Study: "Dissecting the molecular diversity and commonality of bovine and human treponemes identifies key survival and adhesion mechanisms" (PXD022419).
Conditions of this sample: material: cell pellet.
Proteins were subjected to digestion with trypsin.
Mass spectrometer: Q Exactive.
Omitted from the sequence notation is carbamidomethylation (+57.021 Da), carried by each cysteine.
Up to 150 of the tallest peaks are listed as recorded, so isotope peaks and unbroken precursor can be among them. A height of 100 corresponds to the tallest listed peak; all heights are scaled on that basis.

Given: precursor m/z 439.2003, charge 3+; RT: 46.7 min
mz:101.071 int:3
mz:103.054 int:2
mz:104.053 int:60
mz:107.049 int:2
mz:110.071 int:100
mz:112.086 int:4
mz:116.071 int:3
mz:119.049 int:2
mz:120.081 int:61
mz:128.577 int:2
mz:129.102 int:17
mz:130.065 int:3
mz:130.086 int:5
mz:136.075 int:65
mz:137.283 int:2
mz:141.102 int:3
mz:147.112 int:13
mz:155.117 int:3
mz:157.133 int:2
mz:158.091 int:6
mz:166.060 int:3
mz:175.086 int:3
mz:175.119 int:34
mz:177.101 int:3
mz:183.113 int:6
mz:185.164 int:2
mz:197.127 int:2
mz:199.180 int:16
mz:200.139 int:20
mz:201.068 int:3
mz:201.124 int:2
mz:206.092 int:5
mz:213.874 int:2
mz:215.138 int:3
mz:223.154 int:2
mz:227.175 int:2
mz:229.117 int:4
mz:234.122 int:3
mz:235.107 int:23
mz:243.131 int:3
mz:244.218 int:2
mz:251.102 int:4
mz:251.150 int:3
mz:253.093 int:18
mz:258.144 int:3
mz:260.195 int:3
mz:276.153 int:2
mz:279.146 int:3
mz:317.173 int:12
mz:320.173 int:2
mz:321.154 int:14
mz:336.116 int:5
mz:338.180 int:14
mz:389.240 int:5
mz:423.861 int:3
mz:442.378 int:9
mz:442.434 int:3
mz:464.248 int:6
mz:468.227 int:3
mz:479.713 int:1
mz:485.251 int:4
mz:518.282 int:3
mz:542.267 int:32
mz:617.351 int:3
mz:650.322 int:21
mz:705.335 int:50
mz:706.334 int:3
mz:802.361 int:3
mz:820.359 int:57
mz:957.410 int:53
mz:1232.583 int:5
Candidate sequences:
1) MNIHDYGFYR (prob. 99%)
Mods: none | Chemical formula: C60H82N16O16S | Mass error: -1.9 ppm | Matched intensity: 70% | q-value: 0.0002 | Residues whose order the peaks leave open: M1-I3
Labelled peaks:
ion	m/z
immonium M	104.053
immonium H	110.071
immonium R-NH3	112.086
immonium F	120.081
immonium Y	136.075
y1-NH3	158.091
y1	175.119
int. IH-CO	223.154
y3²⁺	243.131
int. IH	251.150
int. HD	253.093
y2-H2O	320.173
y2-NH3	321.154
int. DYG	336.116
y2	338.180
y3-NH3	468.227
y3	485.251
y4	542.267
y5	705.335
y5 isotope	706.334
y6-H2O	802.361
y6	820.359
y7	957.410